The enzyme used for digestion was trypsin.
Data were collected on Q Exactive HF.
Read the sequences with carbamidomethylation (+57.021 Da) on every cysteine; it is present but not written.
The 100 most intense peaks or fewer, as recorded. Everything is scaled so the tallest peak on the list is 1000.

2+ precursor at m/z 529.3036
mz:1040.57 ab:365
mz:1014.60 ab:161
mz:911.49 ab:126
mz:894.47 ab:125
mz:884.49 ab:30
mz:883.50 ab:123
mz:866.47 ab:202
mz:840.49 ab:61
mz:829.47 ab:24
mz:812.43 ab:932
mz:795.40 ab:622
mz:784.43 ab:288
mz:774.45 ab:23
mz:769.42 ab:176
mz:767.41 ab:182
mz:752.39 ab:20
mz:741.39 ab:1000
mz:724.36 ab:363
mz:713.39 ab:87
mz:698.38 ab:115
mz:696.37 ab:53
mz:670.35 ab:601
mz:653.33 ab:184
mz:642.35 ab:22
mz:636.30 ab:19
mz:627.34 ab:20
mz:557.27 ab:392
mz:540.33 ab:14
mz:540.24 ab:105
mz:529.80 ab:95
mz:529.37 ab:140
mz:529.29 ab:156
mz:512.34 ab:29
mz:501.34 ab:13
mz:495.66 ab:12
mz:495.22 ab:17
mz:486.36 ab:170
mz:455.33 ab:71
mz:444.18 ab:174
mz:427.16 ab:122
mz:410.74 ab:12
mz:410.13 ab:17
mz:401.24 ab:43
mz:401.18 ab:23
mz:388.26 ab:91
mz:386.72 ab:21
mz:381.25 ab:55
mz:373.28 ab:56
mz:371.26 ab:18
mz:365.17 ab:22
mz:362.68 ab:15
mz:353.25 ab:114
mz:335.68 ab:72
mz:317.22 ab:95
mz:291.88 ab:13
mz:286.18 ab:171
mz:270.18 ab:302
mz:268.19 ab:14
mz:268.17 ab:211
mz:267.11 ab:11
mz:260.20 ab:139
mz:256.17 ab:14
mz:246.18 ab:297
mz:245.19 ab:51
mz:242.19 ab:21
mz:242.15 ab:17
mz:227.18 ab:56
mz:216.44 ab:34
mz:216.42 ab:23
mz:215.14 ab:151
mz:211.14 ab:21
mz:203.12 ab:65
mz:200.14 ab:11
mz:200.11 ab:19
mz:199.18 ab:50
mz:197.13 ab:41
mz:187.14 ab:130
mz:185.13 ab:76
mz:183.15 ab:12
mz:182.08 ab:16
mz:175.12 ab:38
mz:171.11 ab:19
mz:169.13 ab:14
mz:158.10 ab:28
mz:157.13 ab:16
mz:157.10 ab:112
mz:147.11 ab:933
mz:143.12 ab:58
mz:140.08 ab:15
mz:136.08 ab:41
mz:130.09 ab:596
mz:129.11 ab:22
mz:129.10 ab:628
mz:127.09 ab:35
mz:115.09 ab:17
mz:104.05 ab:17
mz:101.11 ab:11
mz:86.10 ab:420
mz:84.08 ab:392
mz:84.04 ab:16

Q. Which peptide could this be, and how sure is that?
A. [Carbamyl]-REDLLAAVK
Confidence in the match: very likely

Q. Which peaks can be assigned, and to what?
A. 84.04 imm(E-H2O), 84.08 imm(K-NH3), 86.10 imm(L/I), 101.11 imm(K), 129.10 y1-H2O, 129.11 imm(R), 130.09 y1-NH3, 143.12 int AV-CO, 147.11 y1, 157.13 int LA-CO, 171.11 int AV, 185.13 int LA, 199.18 int LL-CO, 200.11 b1, 227.18 int LL, 242.15 int AAV, 246.18 y2, 256.17 int LAA, 317.22 y3, 335.68 b5++, 362.68 b6-NH3++, 388.26 y4, 427.16 b3-NH3, 444.18 b3, 501.34 y5, 540.24 b4-NH3, 557.27 b4, 642.35 a5, 653.33 b5-NH3, 670.35 b5, 713.39 a6, 724.36 b6-NH3, 741.39 b6, 784.43 a7, 795.40 b7-NH3, 812.43 b7, 883.50 a8, 894.47 b8-NH3, 911.49 b8

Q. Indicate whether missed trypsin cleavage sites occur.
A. The enzyme failed to cut after R1, giving a count of 1.

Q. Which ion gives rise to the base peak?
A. m/z 741.39 corresponds to b6, i.e. the first 6 residues (REDLLA), charge 1+.

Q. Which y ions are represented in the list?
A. y1, y2, y3, y4 and y5.

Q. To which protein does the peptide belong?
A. Collagen alpha-1(XII) chain (Col12a1, Q60847), residues 200 to 208.